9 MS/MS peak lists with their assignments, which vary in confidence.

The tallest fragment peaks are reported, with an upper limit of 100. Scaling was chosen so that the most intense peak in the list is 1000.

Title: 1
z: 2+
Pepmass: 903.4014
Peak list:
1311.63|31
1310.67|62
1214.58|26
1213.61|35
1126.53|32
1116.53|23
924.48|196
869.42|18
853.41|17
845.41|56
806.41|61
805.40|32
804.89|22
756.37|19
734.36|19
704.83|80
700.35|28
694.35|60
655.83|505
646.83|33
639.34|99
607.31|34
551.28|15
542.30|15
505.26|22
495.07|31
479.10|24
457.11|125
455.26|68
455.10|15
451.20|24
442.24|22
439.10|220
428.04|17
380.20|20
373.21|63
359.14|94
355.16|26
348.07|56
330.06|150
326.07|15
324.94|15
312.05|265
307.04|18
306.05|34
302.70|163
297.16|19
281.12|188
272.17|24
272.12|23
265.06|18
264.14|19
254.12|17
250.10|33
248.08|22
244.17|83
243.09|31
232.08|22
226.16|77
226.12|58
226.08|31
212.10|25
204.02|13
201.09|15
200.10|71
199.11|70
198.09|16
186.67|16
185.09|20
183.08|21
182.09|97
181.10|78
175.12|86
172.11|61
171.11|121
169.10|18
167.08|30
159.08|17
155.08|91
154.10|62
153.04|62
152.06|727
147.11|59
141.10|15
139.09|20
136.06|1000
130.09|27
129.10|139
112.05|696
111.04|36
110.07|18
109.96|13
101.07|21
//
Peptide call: S(+79.97)PNSTISDPSTPSPNPK
Confidence in the match: 80%
Other possibilities: SPNST(+79.97)ISDPSTPSPNPK (5%)
Taxon: Neurospora crassa
Marked peaks, assuming the first: 129.10 [y1-H2O], 130.09 [y1-NH3], 147.11 [y1], 167.08 [b2-H3PO4], 226.16 [y2-H2O], 244.17 [y2], 265.06 [b2], 281.12 [b3-H3PO4], 455.26 [y4], 542.30 [y5], 639.34 [y6], 924.48 [y9], 1126.53 [y11]

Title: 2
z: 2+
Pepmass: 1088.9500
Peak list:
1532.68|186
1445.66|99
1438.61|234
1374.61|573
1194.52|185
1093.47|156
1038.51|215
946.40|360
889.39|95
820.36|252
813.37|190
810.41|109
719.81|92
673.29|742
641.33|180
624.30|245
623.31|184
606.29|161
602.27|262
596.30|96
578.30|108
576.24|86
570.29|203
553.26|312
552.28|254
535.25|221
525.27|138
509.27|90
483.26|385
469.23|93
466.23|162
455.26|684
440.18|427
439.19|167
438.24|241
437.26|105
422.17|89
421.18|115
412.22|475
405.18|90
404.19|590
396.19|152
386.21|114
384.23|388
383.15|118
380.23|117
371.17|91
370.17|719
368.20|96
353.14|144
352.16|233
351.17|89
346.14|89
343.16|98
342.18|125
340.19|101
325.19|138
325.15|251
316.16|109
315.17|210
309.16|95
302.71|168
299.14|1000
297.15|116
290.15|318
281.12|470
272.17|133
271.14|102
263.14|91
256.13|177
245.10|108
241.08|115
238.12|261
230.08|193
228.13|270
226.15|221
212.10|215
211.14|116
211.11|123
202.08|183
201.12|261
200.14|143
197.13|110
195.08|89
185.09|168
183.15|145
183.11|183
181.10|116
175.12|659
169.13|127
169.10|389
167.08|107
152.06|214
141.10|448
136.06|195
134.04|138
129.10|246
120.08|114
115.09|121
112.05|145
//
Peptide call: APSNISAPM(+15.99)TFGS(+79.97)FPGDNDR
Confidence in the match: 99%
Elemental formula: C89H134N25O35PS
Precursor error: -3.6 ppm
Intensity explained: 53%
Taxon: Neurospora crassa
Stretches of unproven order: A1-P2, P8-S13, G16-D17
Marked peaks: 120.08 [imm. F], 141.10 [a2], 169.10 [b2], 175.12 [y1], 228.13 [a3], 238.12 [b3-H2O], 256.13 [b3], 281.12 [int(PSN-H2O)], 290.15 [y2], 299.14 [int(PSN)], 315.17 [int(SNI)], 342.18 [a4], 346.14 [int(PM(+15.99)T)], 352.16 [b4-H2O], 353.14 [b4-NH3], 370.17 [b4], 404.19 [y3], 412.22 [int(PSNI)], 455.26 [a5], 466.23 [b5-NH3], 483.26 [b5], 552.28 [b6-H2O], 553.26 [b6-NH3], 570.29 [b6], 576.24 [y5], 623.31 [b7-H2O], 624.30 [b7-NH3], 641.33 [b7], 673.29 [y6], 719.81 [y13-H3PO4++], 820.36 [y7], 889.39 [y8-H3PO4], 946.40 [y9-H3PO4], 1093.47 [y10-H3PO4], 1194.52 [y11-H3PO4], 1438.61 [y13-H3PO4]

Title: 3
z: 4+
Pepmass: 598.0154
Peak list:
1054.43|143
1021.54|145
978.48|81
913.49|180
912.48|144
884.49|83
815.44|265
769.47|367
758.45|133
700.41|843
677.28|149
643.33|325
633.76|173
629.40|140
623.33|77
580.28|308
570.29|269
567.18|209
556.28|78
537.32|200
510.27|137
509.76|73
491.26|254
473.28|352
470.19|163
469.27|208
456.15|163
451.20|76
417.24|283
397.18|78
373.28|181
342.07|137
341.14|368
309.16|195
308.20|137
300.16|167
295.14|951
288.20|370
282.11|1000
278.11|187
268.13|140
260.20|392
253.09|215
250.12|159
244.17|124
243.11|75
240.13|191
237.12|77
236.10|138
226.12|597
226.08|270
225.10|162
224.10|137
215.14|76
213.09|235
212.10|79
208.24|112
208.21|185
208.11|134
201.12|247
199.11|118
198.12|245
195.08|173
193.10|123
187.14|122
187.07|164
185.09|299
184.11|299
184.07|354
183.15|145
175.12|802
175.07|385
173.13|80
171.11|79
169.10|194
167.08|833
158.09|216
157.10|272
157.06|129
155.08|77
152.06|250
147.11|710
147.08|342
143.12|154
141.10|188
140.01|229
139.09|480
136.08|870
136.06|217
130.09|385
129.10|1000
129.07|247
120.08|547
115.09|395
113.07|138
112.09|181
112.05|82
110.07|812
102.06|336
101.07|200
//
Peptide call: SSS(+79.97)PQPSTYESHHDPNNALLK
Confidence in the match: 80%
Other possibilities: SSSPQPS(+79.97)TYESHHDPNNALLK (5%); something unlisted (15%)
Taxon: Neurospora crassa
Marked peaks, assuming the first: 101.07 [imm. Q], 102.06 [imm. E], 110.07 [imm. H], 129.10 [y1-H2O], 130.09 [y1-NH3], 136.08 [imm. Y], 147.08 [a2], 147.11 [y1], 157.06 [b2-H2O], 175.07 [b2], 187.14 [y3++], 260.20 [y2], 341.14 [b4-H3PO4], 342.07 [b3], 373.28 [y3], 397.18 [int(PNNA)], 510.27 [int(PNNAL)], 567.18 [b5], 769.47 [y7], 884.49 [y8], 1021.54 [y9]

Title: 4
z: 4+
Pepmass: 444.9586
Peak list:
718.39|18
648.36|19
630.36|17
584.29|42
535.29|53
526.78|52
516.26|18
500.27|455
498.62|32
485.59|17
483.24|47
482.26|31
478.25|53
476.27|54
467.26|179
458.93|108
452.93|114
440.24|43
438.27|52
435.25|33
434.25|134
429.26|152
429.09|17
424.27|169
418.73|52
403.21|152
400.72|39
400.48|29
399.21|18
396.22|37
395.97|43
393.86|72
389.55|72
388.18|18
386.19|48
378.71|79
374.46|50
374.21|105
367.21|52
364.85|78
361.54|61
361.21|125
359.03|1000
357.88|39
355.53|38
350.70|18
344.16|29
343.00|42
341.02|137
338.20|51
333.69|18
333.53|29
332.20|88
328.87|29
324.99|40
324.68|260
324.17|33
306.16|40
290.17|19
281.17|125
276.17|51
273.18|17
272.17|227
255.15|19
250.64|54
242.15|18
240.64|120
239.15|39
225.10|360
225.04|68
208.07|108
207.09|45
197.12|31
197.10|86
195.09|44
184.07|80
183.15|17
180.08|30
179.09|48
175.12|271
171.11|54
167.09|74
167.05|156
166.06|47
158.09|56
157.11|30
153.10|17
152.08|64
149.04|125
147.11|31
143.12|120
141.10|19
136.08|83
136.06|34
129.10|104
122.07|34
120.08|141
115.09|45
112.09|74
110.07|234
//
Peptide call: SHVRVS(+79.97)PPRT(+79.97)PPMR
Confidence in the match: 99%
Elemental formula: C69H119N25O24P2S
Precursor error: -0.2 ppm
Intensity explained: 33%
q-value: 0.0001
Taxon: Neurospora crassa
Stretches of unproven order: S1-H2, S6-T10
Marked peaks: 110.07 [imm. H], 112.09 [imm. R-NH3], 157.11 [y1-H2O], 158.09 [y1-NH3], 175.12 [y1], 197.10 [a2], 207.09 [b2-H2O], 225.10 [b2], 240.64 [b4++], 250.64 [y4++], 281.17 [b5-H2O++], 290.17 [b5++], 306.16 [y2], 324.17 [b3], 324.68 [b6-H3PO4++], 386.19 [y3-NH3], 403.21 [y3], 418.73 [y7-H3PO4++], 467.26 [y8-H3PO4++], 482.26 [y4-H2O], 483.24 [y4-NH3], 500.27 [y4], 648.36 [b6-H3PO4]

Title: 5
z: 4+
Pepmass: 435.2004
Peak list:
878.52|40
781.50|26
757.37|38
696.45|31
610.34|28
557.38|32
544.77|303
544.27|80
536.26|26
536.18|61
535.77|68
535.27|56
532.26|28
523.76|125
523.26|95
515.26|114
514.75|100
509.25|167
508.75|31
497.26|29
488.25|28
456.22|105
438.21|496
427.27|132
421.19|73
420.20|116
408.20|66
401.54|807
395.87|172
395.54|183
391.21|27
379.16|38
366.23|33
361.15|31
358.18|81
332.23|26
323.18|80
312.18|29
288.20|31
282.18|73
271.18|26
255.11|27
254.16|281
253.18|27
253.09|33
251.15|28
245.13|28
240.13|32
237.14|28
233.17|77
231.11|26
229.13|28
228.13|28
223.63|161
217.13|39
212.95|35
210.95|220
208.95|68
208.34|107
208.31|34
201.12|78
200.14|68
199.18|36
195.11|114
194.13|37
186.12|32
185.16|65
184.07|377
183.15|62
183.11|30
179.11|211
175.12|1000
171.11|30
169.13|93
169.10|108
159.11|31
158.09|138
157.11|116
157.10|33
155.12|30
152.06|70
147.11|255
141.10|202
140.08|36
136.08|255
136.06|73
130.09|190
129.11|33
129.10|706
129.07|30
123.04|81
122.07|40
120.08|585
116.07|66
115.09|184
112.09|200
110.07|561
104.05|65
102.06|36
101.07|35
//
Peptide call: RPS(+79.97)DPAYRPGDRDR
Confidence in the match: 80%
Other possibilities: RPSDPAY(+79.97)RPGDRDR (10%)
Taxon: Neurospora crassa
Marked peaks, assuming the first: 112.09 [imm. R-NH3], 129.11 [a1], 136.08 [imm. Y], 157.11 [y1-H2O], 158.09 [y1-NH3], 175.12 [y1], 223.63 [y3++], 237.14 [b2-NH3], 254.16 [b2], 323.18 [b3-H3PO4], 358.18 [y6++], 391.21 [int(AYR)], 401.54 [y10+++], 438.21 [b4-H3PO4], 508.75 [y8-H2O++], 509.25 [y8-NH3++], 536.18 [b4], 544.27 [y9-H2O++], 544.77 [y9-NH3++]

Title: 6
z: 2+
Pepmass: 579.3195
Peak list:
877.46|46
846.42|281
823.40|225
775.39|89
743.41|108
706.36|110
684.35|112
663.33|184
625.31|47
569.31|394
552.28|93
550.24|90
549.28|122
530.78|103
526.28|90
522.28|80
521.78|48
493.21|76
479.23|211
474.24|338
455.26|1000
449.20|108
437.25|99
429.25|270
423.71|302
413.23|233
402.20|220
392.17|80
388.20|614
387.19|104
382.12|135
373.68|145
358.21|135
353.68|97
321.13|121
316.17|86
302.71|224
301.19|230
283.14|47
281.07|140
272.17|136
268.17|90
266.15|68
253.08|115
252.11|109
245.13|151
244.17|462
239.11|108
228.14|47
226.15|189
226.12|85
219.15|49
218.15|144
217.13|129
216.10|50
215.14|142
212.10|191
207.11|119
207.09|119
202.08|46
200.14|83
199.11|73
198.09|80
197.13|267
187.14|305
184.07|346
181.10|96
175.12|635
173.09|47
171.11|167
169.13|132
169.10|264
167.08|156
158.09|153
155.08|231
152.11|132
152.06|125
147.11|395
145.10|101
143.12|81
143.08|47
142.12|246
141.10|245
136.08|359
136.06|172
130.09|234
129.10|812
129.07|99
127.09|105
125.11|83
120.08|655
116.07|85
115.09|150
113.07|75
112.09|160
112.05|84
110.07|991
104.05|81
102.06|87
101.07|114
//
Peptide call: APFVVTNPNAK
Confidence in the match: 90%
Elemental formula: C53H84N14O15
Precursor error: +0.3 ppm
Intensity explained: 19%
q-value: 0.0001
Taxon: Neurospora crassa
Stretches of unproven order: A1-P2, V5-N7, P8-N9
Marked peaks: 120.08 [imm. F], 129.10 [y1-H2O], 130.09 [y1-NH3], 141.10 [a2], 147.11 [y1], 169.10 [b2], 200.14 [y2-H2O], 218.15 [y2], 316.17 [b3], 413.23 [y8-NH3++], 429.25 [y4], 743.41 [y7]

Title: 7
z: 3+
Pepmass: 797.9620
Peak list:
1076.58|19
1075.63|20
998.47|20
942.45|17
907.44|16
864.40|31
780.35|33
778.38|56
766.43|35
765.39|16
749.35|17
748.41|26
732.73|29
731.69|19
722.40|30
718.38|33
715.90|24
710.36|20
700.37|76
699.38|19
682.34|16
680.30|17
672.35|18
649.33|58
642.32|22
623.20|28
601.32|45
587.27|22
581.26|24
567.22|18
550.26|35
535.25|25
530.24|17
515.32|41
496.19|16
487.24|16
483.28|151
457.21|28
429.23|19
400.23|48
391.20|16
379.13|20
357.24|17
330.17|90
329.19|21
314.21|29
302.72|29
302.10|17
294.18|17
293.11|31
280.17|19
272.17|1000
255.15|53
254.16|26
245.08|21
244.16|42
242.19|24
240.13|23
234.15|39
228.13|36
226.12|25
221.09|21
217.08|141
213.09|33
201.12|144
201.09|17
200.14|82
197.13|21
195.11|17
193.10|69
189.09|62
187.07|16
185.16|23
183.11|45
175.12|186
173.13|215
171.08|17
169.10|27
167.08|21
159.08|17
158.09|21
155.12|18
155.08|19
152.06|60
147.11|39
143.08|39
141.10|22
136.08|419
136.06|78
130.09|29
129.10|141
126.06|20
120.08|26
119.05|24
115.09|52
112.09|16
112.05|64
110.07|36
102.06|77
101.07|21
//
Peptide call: SELVES(+79.97)DT(+79.97)EDEGYEVYDPR
Confidence in the match: 80%
Other possibilities: SELVES(+79.97)DTEDEGY(+79.97)EVYDPR (10%); SELVESDT(+79.97)EDEGY(+79.97)EVYDPR (10%)
Taxon: Neurospora crassa
Marked peaks, assuming the first: 102.06 [imm. E], 112.09 [imm. R-NH3], 136.08 [imm. Y], 158.09 [y1-NH3], 159.08 [int(EG-CO)], 175.12 [y1], 187.07 [int(EG)], 189.09 [a2], 193.10 [int(GY-CO)], 213.09 [int(DP)], 217.08 [b2], 221.09 [int(GY)], 245.08 [int(ED)], 254.16 [y2-H2O], 255.15 [y2-NH3], 272.17 [y2], 293.11 [int(YE)], 302.10 [int(DEG)], 330.17 [b3], 429.23 [b4], 550.26 [y4], 649.33 [y5], 778.38 [y6], 998.47 [y8]

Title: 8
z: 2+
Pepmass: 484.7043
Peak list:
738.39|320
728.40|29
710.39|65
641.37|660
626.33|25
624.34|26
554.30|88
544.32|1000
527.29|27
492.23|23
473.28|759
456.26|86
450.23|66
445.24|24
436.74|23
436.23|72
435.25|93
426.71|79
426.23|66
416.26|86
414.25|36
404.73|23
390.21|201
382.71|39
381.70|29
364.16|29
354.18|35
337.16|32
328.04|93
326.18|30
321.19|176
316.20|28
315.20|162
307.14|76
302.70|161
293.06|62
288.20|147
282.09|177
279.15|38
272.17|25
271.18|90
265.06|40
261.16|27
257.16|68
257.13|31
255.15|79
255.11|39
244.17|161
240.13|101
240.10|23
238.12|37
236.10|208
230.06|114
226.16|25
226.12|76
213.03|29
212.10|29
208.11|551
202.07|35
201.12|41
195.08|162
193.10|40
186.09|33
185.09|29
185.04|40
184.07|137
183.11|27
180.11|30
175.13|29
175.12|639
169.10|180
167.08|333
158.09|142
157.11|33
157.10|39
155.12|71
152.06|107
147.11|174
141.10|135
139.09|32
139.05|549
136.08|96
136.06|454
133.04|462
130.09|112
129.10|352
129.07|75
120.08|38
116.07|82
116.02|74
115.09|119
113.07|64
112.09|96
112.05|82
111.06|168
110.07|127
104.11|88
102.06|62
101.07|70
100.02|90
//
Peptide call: C(+57.02)S(+79.97)PAGQLR
Confidence in the match: 99%
Elemental formula: C35H62N13O15PS
Precursor error: -0.6 ppm
Intensity explained: 39%
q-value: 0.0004
Taxon: Neurospora crassa
Stretches of unproven order: C1-S2
Marked peaks: 101.07 [imm. Q], 112.09 [imm. R-NH3], 133.04 [a1], 157.11 [y1-H2O], 158.09 [y1-NH3], 175.12 [y1], 226.12 [int(PAG)], 230.06 [b2-H3PO4], 257.13 [int(AGQ)], 271.18 [y2-NH3], 288.20 [y2], 321.19 [y6++], 328.04 [b2], 354.18 [int(PAGQ)], 416.26 [y3], 456.26 [y4-NH3], 473.28 [y4], 527.29 [y5-NH3], 544.32 [y5], 624.34 [y6-NH3], 641.37 [y6], 710.39 [y7-H3PO4]

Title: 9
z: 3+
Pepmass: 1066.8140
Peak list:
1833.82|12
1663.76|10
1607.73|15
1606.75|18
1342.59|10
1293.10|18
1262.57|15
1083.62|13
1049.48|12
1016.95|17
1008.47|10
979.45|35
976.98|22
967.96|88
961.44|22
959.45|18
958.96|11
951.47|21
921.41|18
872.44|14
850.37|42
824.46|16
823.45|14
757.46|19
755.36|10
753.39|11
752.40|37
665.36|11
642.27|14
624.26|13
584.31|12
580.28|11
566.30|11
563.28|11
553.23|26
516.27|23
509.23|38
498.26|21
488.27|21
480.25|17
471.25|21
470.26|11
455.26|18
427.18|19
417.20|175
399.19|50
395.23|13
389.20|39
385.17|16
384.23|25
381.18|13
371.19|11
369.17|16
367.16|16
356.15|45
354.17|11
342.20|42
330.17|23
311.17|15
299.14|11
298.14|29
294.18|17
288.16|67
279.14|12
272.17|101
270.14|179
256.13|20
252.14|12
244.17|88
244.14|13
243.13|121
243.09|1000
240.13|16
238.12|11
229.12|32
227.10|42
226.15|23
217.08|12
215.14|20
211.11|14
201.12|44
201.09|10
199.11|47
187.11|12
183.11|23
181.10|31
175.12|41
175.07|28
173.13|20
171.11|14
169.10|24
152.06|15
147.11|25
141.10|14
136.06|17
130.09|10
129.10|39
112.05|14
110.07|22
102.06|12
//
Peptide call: SSLEVPEEAGSAISHPADGNSNGAAPAEAGT(+79.97)PK
Confidence in the match: 90%
Elemental formula: C129H205N38O55P
Precursor error: +1.6 ppm
Intensity explained: 34%
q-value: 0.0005
Taxon: Neurospora crassa
Stretches of unproven order: P6-N22, G23-A24, P26-E28, A29-T31
Marked peaks: 102.06 [imm. E], 110.07 [imm. H], 129.10 [y1-H2O], 130.09 [y1-NH3], 147.11 [y1], 175.07 [b2], 226.15 [y2-H2O], 240.13 [int(AAP)], 244.17 [y2], 270.14 [b3-H2O], 288.16 [b3], 298.14 [int(PAE)], 311.17 [int(AAPA)], 330.17 [int(SLE)], 342.20 [int(LEV)], 356.15 [int(PEE)], 384.23 [y4-H3PO4], 389.20 [a4], 399.19 [b4-H2O], 417.20 [b4], 427.18 [int(PEEA)], 455.26 [y5-H3PO4], 488.27 [a5], 498.26 [b5-H2O], 516.27 [b5], 553.23 [y5], 584.31 [y6-H3PO4], 752.40 [y8-H3PO4], 850.37 [y8], 921.41 [y9], 1049.48 [y11], 1293.10 [y28-H3PO4++], 1606.75 [y18-H3PO4]

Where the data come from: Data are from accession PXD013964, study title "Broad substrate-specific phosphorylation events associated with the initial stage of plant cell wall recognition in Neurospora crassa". The sample under study is from Neurospora crassa. Digestion: trypsin. Instrument = Q Exactive.